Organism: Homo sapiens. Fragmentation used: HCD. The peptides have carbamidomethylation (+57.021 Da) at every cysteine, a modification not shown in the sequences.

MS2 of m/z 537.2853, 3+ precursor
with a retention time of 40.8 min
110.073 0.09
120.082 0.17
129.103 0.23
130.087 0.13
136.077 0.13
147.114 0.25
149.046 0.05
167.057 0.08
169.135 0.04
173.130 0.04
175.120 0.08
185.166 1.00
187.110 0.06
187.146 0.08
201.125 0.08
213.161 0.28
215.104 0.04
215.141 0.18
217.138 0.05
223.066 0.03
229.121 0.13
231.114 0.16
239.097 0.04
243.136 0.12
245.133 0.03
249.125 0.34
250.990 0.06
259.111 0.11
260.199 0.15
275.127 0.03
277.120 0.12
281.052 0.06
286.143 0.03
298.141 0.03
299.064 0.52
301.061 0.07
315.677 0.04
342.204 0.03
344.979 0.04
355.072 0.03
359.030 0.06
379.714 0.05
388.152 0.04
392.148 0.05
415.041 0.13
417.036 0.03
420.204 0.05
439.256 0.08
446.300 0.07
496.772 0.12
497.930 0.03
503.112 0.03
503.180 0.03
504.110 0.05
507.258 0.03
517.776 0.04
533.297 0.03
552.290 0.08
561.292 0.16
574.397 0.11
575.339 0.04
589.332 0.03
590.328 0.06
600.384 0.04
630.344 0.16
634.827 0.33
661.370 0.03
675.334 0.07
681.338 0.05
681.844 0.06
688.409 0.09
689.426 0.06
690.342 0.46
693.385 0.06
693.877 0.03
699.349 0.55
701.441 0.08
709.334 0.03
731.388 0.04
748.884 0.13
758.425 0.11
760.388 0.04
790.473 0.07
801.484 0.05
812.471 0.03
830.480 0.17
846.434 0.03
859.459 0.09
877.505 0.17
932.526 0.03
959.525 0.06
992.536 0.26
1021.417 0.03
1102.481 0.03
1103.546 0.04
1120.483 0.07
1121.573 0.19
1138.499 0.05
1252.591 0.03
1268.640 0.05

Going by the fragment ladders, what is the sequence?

The precursor sits at m/z 537.2853 with charge 3+, so the neutral mass is 1608.834 Da.

For the y series, read from the C-terminus and start from water plus a proton (19.018):
y1 147.114: +128.096 = K
y2 260.199: +113.085 = L/I
y4 446.300: +186.101 = a mass that would fit S + V
y5 574.397: +128.097 = K
y6 689.426: +115.029 = D
y7 790.473: +101.047 = T
y8 877.505: +87.032 = S
y9 992.536: +115.031 = D
y10 1121.573: +129.037 = E
y11 1268.640: +147.067 = F
Last y ion to MH+: 341.20 = residues left unassigned

Starting from a proton (1.007), the b series reads from the N-terminus:
b2 213.161: +212.154 = a mass that would fit L/I + V
b3 342.204: +129.043 = E

What the steps support is [212.154 Da]EFEDSTDK[186.101 Da]LK; they leave the rest open. Any L could be I.

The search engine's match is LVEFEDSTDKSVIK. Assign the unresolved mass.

212.154 Da is LV, whose residues add up to 212.152.
186.101 Da is SV, whose residues add up to 186.100.
Total: 1608.825 Da calculated, 1608.834 Da from the precursor.

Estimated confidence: very high, 99%
Identified fragments: 185.166 a2; 699.349 y12++; 690.342 y12-H2O++; 249.125 int(EF-CO); 634.827 y11++; 213.161 b2; 992.536 y9; 147.114 y1; 129.103 y1-H2O; 1121.573 y10; 215.141 y4-NH3++; 120.082 imm F; 877.505 y8; 561.292 y10++; 260.199 y2; 130.087 y1-NH3; 229.121 int(VE); 748.884 y13++; 277.120 int(EF); 496.772 y9++; 259.111 int(EF-H2O); 574.397 y5; 201.125 int(VE-CO); 552.290 y10-H2O++; 439.256 y8++; 446.300 y4; 790.473 y7; 689.426 y6; 187.110 int(SV); 1268.640 y11; 392.148 int(FED); 342.204 b3